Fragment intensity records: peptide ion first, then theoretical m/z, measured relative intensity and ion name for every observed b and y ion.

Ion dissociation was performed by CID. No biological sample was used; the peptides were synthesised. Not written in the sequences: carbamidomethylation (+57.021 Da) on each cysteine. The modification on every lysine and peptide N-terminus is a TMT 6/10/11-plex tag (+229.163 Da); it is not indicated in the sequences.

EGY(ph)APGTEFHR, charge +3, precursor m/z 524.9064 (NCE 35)
175.1190 12 y1; 230.1268 4 y3^2+; 294.6481 2 y4^2+; 312.1779 11 y2; 345.1719 18 y5^2+; 359.2128 3 b1; 373.6826 2 y6^2+; 416.2343 6 b2;
422.2090 81 y7^2+; 457.7276 4 y8^2+; 459.2463 27 y3; 579.2424 3 y9^2+; 588.2889 27 y4; 659.2639 17 b3; 689.3365 19 y5; 699.8000 18 b10^2+;
730.3010 100 b4; 746.3580 16 y6; 827.3538 2 b5; 843.4108 4 y7; 884.3752 11 b6; 985.4230 1 b7; 1261.5339 1 b9

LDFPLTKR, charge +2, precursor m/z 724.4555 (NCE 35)
343.2543 12 b1; 373.7579 1 y4^2+; 422.2843 4 y5^2+; 458.2812 100 b2; 495.8185 90 y6^2+; 532.3768 4 y2; 553.3320 9 y7^2+; 605.3496 16 b3;
633.4245 3 y3; 637.3997 9 b7^2+; 702.4024 27 b4; 746.5086 2 y4; 815.4865 3 b5; 843.5613 19 y5; 916.5341 2 b6; 990.6298 79 y6;
1105.6567 13 y7; 1273.7920 12 b7

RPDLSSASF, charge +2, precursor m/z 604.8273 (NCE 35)
253.1183 15 y2; 324.1554 2 y3; 356.2212 8 b4^2+; 386.2713 15 b1; 399.7372 10 b5^2+; 411.1874 2 y4; 443.2532 19 b6^2+; 478.7718 38 b7^2+;
483.3241 1 b2; 498.2195 4 y5; 522.2878 100 b8^2+; 598.3510 37 b3; 611.3035 1 y6; 711.4351 4 b4; 798.4671 5 b5; 823.3832 7 y8;
885.4991 7 b6; 956.5363 19 b7; 1043.5682 6 b8

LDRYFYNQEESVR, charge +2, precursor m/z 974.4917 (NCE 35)
343.2543 4 b1; 361.2194 11 y3; 458.2812 24 b2; 490.2620 14 y4; 586.2725 1 y9^2+; 601.3138 4 b7^2+; 614.3823 6 b3; 619.3046 2 y5;
665.3431 5 b8^2+; 729.8644 7 b9^2+; 745.8548 100 y11^2+; 747.3632 9 y6; 777.4457 2 b4; 794.3857 21 b10^2+; 803.3682 7 y12^2+; 837.9017 20 b11^2+;
861.4061 7 y7; 887.4359 18 b12^2+; 924.5141 5 b5; 1024.4694 6 y8; 1087.5774 4 b6; 1171.5378 11 y9; 1201.6204 8 b7; 1329.6790 4 b8;
1334.6012 20 y10; 1458.7214 16 b9; 1490.7023 8 y11; 1587.7640 14 b10; 1674.7961 3 b11; 1773.8645 12 b12